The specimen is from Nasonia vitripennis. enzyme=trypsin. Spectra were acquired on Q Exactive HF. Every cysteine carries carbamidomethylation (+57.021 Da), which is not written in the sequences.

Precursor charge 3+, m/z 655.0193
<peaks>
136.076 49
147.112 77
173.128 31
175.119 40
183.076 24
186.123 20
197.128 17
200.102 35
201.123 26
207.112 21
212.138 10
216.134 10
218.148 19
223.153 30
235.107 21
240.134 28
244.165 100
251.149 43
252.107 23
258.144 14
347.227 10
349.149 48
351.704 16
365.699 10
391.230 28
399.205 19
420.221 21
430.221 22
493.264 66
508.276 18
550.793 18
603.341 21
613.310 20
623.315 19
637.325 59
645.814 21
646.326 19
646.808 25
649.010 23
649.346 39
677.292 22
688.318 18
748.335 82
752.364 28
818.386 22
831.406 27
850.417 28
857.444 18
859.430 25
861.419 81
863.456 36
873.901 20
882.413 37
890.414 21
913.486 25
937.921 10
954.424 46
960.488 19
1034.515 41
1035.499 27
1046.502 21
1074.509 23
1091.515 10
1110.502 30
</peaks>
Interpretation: HLDKHVEQICDKITVK (almost certain, 99%)
Elemental formula: C85H143N25O26S
Calculated monoisotopic mass: 1962.0357 Da
Matched intensity: 24%
Protein: N-alpha-acetyltransferase 15, NatA auxiliary subunit (A0A7M7Q6R8)
Precursor neutral mass: 1962.036 Da
Residues the ladder does not order: D3-V6, Q8-I9, C10-D11, T14-V15
Assigned peaks: 147.112 [y1], 251.149 [b2], 649.346 [precursor-H2O+++ isotope], 863.456 [y7], 223.153 [a2], 752.364 [b12++], 850.417 [b14-H2O++], 913.486 [y15++], 859.430 [b7], 649.010 [precursor-H2O+++], 430.221 [b7++], 613.310 [b5-H2O], 550.793 [b9++], 688.318 [b11++], 365.699 [b6++], 347.227 [y3]